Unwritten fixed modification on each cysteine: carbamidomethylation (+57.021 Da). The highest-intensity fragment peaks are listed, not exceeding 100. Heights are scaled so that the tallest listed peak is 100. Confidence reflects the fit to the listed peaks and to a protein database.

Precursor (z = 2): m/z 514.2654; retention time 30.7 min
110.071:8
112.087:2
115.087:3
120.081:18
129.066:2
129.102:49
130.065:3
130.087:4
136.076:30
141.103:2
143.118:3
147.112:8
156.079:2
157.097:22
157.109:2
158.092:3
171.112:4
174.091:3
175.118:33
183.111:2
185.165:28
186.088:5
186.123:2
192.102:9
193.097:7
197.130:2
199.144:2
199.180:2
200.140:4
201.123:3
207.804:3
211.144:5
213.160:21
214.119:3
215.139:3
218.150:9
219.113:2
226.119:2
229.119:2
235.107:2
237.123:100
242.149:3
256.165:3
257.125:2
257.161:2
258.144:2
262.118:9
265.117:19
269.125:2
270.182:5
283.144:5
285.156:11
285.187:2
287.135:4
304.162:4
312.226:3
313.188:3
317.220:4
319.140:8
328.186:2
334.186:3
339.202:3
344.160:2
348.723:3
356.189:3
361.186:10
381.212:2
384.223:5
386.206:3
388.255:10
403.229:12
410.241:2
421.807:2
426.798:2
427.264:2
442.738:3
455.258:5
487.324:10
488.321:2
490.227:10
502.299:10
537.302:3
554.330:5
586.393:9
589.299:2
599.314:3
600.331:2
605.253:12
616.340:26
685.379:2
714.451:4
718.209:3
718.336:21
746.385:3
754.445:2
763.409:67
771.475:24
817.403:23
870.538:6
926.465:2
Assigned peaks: 175.118 -> y1 +R, 304.162 -> y2 +E, 403.229 -> y3 +V, 502.299 -> y4 +V, 616.340 -> y5 +N, 763.409 -> y6 +F, 926.465 -> y7 +Y, 265.117 -> b2 +TY, 157.109 -> y1-H2O, 158.092 -> y1-NH3, 287.135 -> y2-NH3, 386.206 -> y3-NH3, 599.314 -> y5-NH3, 746.385 -> y6-NH3, 237.123 -> a2, 186.123 -> int NV-CO, 199.144 -> int VV, 201.123 -> int VE-CO, 214.119 -> int NV, 229.119 -> int VE, 262.118 -> int FN, 313.188 -> int NVV, 328.186 -> int VVE, 361.186 -> int FNV, 112.087 -> immonium R-NH3, 120.081 -> immonium F, 136.076 -> immonium Y
Sequences that fit:
- TYFNVVER: confident
Monoisotopic mass: 1026.5134 Da
Error: +2.7 ppm
Intensity explained: 45%
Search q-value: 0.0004
Measured neutral mass: 1026.516 Da

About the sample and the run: Enzyme used for proteolysis: trypsin. Precursors were fragmented using HCD; instrument: Q Exactive.